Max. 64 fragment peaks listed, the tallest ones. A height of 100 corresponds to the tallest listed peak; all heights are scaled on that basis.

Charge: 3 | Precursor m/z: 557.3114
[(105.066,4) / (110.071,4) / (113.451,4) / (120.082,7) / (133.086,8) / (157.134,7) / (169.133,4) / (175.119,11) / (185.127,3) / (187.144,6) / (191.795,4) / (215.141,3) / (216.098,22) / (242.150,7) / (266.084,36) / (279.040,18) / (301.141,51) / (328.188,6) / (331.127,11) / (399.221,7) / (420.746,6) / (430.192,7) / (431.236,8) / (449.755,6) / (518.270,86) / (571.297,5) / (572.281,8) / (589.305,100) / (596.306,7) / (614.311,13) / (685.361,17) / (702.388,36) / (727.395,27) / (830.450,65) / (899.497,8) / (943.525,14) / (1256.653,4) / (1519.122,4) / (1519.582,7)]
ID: SQDVLAILGALASNAAR, probability 99%
Mods: none | Formula: C71H124N22O24 | Calculated mass: 1668.9159 Da | Mass error: -2.1 ppm | Intensity explained: 72% | Source protein: Aminopeptidase (Tb11.02.1070, Q386F5) | Organism: Trypanosoma brucei
Interpreted peaks:
  157.134 int(LA-CO)
  175.119 y1
  185.127 int(LA)
  216.098 b2
  242.150 int(LGA)
  328.188 int(DVL)
  331.127 b3
  399.221 int(DVLA)
  430.192 b4
  431.236 y4
  518.270 y5
  571.297 y6-H2O
  572.281 y6-NH3
  589.305 y6
  596.306 b6-H2O
  614.311 b6
  685.361 y7-NH3
  702.388 y7
  727.395 b7
  830.450 y9
  943.525 y10

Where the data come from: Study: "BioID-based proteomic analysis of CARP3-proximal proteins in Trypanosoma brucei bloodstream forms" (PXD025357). The sample analysed here came from Trypanosoma brucei. Sample details: material: cells; time: bloodstream form. Protease used: trypsin. The instrument in this experiment was Q Exactive. Fragment m/z values are singly charged equivalents where a charge could be assigned, and as recorded otherwise.